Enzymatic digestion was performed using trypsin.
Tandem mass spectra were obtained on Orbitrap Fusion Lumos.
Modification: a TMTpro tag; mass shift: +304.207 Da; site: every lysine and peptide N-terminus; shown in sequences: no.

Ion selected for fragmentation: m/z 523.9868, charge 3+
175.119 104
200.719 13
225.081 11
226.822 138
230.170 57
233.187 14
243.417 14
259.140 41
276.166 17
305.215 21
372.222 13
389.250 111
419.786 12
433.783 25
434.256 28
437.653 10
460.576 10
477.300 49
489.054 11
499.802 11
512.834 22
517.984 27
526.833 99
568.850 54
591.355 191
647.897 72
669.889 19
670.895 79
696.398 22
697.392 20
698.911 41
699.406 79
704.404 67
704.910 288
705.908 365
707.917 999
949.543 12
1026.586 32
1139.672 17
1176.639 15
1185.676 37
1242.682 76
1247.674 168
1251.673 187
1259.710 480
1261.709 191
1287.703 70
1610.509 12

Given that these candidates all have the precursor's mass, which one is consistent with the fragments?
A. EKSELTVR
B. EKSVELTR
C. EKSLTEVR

Option B. b and y ions with a match: 6 for A, 10 for B and 6 for C.

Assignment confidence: 99%
What each peak is: y1+ at 175.119 | y2-NH3+ at 259.140 | y2+ at 276.166 | cleaved tag at 305.215 | y3-NH3+ at 372.222 | y3+ at 389.250 | b2++ at 433.783 | b1+ at 434.256 | b3++ at 477.300 | precursor-H2O+++ at 517.984 | b4++ at 526.833 | y7++ at 568.850 | b5++ at 591.355 | b6++ at 647.897